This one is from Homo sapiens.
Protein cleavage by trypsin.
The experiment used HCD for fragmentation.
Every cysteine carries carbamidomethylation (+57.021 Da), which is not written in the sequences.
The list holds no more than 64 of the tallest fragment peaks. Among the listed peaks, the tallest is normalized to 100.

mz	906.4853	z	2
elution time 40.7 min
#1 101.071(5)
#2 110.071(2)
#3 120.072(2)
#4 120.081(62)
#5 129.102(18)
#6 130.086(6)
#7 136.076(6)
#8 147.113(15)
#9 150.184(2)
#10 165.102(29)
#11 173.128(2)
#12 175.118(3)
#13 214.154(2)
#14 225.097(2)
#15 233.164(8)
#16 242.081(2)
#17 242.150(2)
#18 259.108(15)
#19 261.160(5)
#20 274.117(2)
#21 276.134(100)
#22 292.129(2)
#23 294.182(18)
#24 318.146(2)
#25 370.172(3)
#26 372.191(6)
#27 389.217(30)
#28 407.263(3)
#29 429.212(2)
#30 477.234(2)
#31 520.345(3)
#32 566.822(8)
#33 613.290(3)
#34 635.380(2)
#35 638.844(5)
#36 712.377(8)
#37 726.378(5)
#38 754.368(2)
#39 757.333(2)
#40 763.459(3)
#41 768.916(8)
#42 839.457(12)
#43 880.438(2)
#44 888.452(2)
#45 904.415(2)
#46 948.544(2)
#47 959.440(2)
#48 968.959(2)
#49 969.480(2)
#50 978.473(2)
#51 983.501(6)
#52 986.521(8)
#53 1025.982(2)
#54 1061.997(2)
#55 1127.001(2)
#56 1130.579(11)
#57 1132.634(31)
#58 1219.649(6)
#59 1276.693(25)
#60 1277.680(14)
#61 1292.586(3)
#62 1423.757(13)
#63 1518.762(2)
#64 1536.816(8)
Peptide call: FQLFGSPSGQKDLLFK
Confidence: very high, 99%
Modified residues: none | Chemical formula: C86H130N20O23 | Theoretical neutral mass: 1810.9618 Da | Intensity explained: 76% | Cleavages seen: 12 of 15 | Protein match: Lactotransferrin (LTF, P02788) | Position in protein: 305-320 | Species: Homo sapiens | Stretches of unproven order: F1-Q2, P7-S8, G9-Q10
Peak assignments: 101.07: Imm-Q, 120.08: Imm-F, 129.10: y1-H2O, 130.09: y1-NH3, 147.11: y1, 214.15: int. QL-CO, 233.16: int. LF-CO, 242.15: int. QL, 259.11: b2-NH3, 261.16: int. LF, 274.12: int. FGS-H2O, 276.13: b2, 292.13: int. FGS, 294.18: y2, 370.17: int. PSGQ, 372.19: b3-NH3, 389.22: b3, 407.26: y3, 520.35: y4, 566.82: y10^2, 613.29: int. PSGQKD, 635.38: y5, 638.84: y12^2, 712.38: y13^2, 763.46: y6, 768.92: y14^2, 904.42: b9-NH3, 948.54: y8, 1132.63: y10, 1219.65: y11, 1276.69: y12, 1423.76: y13, 1536.82: y14